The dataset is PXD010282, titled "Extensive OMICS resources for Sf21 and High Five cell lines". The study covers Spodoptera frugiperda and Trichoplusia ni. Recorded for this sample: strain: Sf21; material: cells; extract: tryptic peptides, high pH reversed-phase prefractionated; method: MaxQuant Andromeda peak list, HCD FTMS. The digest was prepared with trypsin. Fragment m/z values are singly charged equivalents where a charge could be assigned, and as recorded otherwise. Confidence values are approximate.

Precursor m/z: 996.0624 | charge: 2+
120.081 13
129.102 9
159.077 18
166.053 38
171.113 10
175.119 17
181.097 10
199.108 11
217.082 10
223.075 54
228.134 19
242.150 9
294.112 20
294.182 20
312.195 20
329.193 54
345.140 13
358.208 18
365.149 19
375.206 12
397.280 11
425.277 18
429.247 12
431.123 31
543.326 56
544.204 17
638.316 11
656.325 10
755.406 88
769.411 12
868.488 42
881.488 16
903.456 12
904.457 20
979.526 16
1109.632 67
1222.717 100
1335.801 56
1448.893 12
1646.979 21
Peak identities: y1 +R 175.12, y3 +PG 329.19, y5 +TL 543.33, y7 +PD 755.41, y8 +L 868.49, y10 +LQ 1109.63, y11 +L 1222.72, y12 +I 1335.80, y13 +L 1448.89, y15 +PT 1646.98, b2 +TD 217.08, b3 +Q 345.14, b6 +PTL 656.33, b7 +I 769.41, y9-NH3 979.53, b6-H2O 638.32, internal PT-CO 171.11, internal PT-H2O 181.10, internal PT 199.11, internal LQ 242.15, internal PTLI 425.28
Matches:
1. TDQPTLILLQLPDTLPGR, probability 99%
Mods: none
Precursor error: +0.2 ppm
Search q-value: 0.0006
Precursor neutral mass: 1990.110 Da
Order not fixed by the main ion series: T1-D2, P4-T5, L9-Q10, P12-D13, T14-L15, P16-G17